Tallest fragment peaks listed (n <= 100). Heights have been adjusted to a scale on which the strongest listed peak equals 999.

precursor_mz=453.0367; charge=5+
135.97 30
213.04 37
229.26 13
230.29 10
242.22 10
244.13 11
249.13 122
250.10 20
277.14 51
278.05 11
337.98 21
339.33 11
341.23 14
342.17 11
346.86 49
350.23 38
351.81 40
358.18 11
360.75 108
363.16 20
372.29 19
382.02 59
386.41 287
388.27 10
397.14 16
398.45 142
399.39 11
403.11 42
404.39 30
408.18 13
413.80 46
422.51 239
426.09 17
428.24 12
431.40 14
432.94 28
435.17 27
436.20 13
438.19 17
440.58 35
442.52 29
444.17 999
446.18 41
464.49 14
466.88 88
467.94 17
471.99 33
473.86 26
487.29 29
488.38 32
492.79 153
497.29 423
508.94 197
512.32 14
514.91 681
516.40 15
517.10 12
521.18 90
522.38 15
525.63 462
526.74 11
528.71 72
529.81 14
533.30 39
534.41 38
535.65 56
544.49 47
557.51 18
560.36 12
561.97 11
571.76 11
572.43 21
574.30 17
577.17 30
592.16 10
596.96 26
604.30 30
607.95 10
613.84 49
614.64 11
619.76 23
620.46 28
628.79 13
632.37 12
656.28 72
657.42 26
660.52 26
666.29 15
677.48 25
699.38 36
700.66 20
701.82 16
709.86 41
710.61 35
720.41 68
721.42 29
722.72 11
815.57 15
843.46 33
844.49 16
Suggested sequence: YLKEGEPDHHIVPNVEKEK, 0.99
Elemental formula: C101H157N27O32
Calculated monoisotopic mass: 2260.1488 Da
Precursor error: -0.7 ppm
Matched intensity: 52%
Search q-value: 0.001
Source protein: PDZ domain-containing protein 8 (Pdzd8, B9EJ80)
Location: 788-806
Observed mass: 2260.147 Da
Peaks accounted for:
a2 249.13
b2 277.14
b6^2 360.75
y3-H2O 386.41
y10^3 398.45
y3 404.39
y7^2 422.51
y11^3 444.17
b8^2 466.88
y13-H2O^3 or y13-NH3^3 508.94
y13^3 514.91
y4 533.30
y10^2 596.96
b11^2 660.52
b12^2 709.86
b6 720.41
b6 iso1 721.42
y7 843.46
y7 iso1 844.49

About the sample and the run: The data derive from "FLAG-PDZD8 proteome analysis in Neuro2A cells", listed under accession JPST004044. Material from Mus musculus was analysed. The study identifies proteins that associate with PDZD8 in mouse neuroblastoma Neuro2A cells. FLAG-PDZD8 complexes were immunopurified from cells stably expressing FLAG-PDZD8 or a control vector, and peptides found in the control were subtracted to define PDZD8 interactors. Conditions of this sample: strain: Neuro2A; material: cells; extract: FLAG immunoprecipitate. Protein cleavage by trypsin. What were the spectra measured on? LTQ Orbitrap. MS2 resolution: low (0.5 m/z tolerance).